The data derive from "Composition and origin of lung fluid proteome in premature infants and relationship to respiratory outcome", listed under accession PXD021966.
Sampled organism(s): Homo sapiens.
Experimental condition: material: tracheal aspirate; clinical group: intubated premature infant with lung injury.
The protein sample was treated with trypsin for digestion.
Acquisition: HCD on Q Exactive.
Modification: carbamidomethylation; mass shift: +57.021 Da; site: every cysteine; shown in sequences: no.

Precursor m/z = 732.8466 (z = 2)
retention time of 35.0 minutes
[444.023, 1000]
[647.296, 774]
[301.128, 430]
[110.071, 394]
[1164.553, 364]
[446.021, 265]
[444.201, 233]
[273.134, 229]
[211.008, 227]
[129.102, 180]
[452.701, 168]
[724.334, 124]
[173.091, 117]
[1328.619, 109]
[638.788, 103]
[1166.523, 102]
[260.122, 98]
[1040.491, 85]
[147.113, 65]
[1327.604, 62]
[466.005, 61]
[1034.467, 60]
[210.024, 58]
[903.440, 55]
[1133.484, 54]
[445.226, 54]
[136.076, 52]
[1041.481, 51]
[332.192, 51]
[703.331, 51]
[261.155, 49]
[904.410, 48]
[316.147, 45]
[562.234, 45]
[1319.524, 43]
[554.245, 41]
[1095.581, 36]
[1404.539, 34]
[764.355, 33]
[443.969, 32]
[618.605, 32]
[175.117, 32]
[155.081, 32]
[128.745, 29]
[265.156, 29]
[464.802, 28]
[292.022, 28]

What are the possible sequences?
{"HYGGFTVQNEANK": "high"}

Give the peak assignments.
{"imm. H": 110.071, "y1-18": 129.102, "imm. Y": 136.076, "y1": 147.113, "y2": 261.155, "a2": 273.134, "b2": 301.128, "y3": 332.192, "y4-17": 444.201, "b5": 562.234, "y6": 703.331, "p-17(2+)": 724.334, "y8": 903.440, "b10": 1133.484, "y11": 1164.553, "y12": 1327.604}

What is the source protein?
Fibrinogen beta chain (FGB, P02675), residues 355 to 367.

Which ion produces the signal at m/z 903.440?
The peak at m/z 903.440 comes from y8, that is, the last 8 residues (TVQNEANK), charge 1+.